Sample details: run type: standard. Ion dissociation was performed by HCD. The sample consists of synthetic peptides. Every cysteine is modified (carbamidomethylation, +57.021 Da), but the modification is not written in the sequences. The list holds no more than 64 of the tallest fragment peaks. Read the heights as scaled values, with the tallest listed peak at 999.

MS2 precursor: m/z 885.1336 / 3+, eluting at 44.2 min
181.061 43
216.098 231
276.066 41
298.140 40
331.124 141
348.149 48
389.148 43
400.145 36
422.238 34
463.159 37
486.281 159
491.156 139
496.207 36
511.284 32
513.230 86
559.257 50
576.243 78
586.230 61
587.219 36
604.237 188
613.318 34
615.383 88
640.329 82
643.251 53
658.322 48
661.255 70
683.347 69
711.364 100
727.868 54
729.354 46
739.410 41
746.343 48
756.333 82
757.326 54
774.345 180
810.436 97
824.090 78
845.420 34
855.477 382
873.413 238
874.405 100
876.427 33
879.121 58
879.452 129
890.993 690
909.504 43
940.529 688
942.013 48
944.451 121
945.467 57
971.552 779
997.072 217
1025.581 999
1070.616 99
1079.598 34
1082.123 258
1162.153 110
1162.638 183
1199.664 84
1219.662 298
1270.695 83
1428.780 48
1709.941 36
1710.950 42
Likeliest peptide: SQDCLGLVAPLASAAEVPSTAPVSGKK
Estimated probability: 0.99
Alternative assignments: -
PTMs: only the fixed ones
Error: -0.1 ppm
Intensity explained: 79%
Cleavages seen: 14 of 26
Precursor neutral mass: 2652.379 Da
Annotated peaks: 615.38 y6, 971.55 y10, 486.28 y10++, 1070.62 y11, 1199.66 y12, 1270.70 y13, 1428.78 y15, 1709.94 y18, 855.48 y18++, 890.99 y19++, 940.53 y20++, 997.07 y21++, 1025.58 y22++, 1082.12 y23++, 1219.66 y25++, 216.10 b2, 331.12 b3, 491.16 b4, 604.24 b5, 661.26 b6, 774.35 b7, 873.41 b8, 944.45 b9, 586.23 b5-H2O, 587.22 b5-NH3, 643.25 b6-H2O, 756.33 b7-H2O, 463.16 a4, 576.24 a5, 845.42 a8, 879.45 precursor-NH3+++, 276.07 internal DC, 389.15 internal DCL, 511.28 internal PLASAA, 1710.95 y18 isotope